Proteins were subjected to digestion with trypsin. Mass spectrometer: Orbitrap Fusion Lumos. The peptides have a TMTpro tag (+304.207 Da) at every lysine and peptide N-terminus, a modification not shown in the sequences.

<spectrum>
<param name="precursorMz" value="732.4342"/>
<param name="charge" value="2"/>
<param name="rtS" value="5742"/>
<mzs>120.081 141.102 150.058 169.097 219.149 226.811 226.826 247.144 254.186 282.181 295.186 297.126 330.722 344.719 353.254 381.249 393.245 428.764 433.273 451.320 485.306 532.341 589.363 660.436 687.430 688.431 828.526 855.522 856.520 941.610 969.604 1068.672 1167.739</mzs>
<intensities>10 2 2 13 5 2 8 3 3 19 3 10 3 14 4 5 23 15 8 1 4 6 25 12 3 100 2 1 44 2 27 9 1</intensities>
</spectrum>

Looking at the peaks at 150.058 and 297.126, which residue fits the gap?
They sit 147.068 apart, and that matches phenylalanine (F) (residue mass 147.068).

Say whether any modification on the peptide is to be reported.
No, none to report.

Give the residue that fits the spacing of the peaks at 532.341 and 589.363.
Measured gap 57.022 versus residue mass 57.021: a match to glycine (G).

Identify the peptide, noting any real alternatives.
QVGVPALVVFM
Probability: 0.99
Competing matches: n/a

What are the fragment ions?
120.081 [imm(F)], 141.102 [internal PA-28], 150.058 [y1], 169.097 [internal PA], 219.149 [internal VF-28], 247.144 [internal VF], 282.181 [internal PAL], 297.126 [y2], 381.249 [internal VPAL], 433.273 [b1], 532.341 [b2], 589.363 [b3], 660.436 [a4], 688.431 [b4], 828.526 [a6], 856.520 [b6], 941.610 [a7], 969.604 [b7], 1068.672 [b8], 1167.739 [b9]

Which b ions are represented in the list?
b1, b2, b3, b4, b6, b7, b8 and b9.

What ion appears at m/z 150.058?
m/z 150.058 = y1; the last residue (M), charge 1+.

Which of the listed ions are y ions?
y1 and y2.

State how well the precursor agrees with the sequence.
Error -0.3 ppm vs. calculated m/z 732.4344.